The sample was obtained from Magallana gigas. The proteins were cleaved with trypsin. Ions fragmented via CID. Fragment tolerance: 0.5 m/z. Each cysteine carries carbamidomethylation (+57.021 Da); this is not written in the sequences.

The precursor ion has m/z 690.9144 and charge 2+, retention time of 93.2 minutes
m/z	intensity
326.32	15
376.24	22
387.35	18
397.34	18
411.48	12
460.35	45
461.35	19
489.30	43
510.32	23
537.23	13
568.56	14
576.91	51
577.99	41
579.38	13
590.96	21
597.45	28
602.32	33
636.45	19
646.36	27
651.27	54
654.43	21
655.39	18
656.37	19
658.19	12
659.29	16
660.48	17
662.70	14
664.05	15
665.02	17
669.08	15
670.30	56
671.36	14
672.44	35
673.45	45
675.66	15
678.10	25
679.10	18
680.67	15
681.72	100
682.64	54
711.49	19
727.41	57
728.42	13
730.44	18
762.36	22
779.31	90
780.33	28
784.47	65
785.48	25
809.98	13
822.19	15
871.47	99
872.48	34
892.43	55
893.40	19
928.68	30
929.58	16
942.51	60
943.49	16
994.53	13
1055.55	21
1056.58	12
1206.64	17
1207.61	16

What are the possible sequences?
LIVLASGGPGELVR
Confidence: 99%

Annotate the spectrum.
326.32 [b3]; 387.35 [y3]; 510.32 [b5]; 579.38 [b6-H2O]; 597.45 [b6]; 636.45 [b7-H2O]; 654.43 [b7]; 670.30 [y6]; 671.36 [y6 isotope]; 681.72 [precursor-H2O++]; 711.49 [b8]; 727.41 [y7]; 728.42 [y7 isotope]; 784.47 [y8]; 785.48 [y8 isotope]; 871.47 [y9]; 872.48 [y9 isotope]; 942.51 [y10]; 943.49 [y10 isotope]; 994.53 [b11]; 1055.55 [y11]; 1056.58 [y11 isotope]; 1206.64 [b13]; 1207.61 [b13 isotope]

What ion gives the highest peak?
The peak at m/z 681.72 is assigned to precursor-H2O++, which represents the whole peptide after loss of water.